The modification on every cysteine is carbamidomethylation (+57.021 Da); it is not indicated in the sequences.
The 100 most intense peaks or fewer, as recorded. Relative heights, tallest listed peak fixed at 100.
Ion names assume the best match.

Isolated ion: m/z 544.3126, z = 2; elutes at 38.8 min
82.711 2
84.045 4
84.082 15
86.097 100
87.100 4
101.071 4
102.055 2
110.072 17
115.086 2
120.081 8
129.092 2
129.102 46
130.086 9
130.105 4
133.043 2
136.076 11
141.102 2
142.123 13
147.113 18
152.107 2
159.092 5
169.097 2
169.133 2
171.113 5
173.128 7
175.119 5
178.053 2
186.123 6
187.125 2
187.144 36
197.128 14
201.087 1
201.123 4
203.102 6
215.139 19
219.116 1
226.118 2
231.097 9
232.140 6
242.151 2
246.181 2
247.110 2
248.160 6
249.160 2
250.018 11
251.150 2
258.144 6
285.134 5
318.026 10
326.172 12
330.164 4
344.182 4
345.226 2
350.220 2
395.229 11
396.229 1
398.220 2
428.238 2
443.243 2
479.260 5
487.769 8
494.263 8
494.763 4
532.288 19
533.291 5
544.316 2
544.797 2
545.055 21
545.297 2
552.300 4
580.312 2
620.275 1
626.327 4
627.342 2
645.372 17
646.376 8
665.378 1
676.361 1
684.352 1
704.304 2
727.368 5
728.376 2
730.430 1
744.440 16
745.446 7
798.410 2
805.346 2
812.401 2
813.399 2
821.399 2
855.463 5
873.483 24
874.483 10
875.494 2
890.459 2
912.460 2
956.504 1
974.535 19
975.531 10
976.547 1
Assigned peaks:
  84.08 immonium K-NH3
  86.10 immonium L/I
  87.10 immonium L/I M+1
  110.07 immonium H
  120.08 immonium F
  129.10 y1-H2O
  130.09 y1-NH3
  130.11 y1-H2O M+1
  147.11 y1
  187.14 a2
  197.13 b2-H2O
  203.10 TQ[Deamidated]-CO internal
  215.14 b2
  231.10 TQ[Deamidated] internal
  248.16 y2
  251.15 LH internal
  285.13 HF internal
  326.17 b3-H2O
  330.16 TQ[Deamidated]V internal
  344.18 b3
  350.22 VLH internal
  395.23 y3
  396.23 y3 M+1
  398.22 LHF internal
  428.24 y7-H2O^2
  479.26 y8-NH3^2
  487.77 y8^2
  532.29 y4
  533.29 y4 M+1
  645.37 y5
  646.38 y5 M+1
  676.36 b6-NH3
  744.44 y6
  745.45 y6 M+1
  873.48 y7
  874.48 y7 M+1
  875.49 y7 M+2
  974.54 y8
  975.53 y8 M+1
Candidate peptides:
1. ITQ[Deamidated]VLHFTK, 99%
Mods: deamidation on Q3
Formula: C51H82N12O14
Calculated monoisotopic mass: 1086.6073 Da
Error: +3.0 ppm
Matched intensity: 70%
Bond coverage: 8 of 8
Stretches of unproven order: none

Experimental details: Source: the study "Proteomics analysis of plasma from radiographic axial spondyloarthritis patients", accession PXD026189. Organism of origin: Homo sapiens. Digestion of the proteins employed trypsin. Run on Q Exactive HF.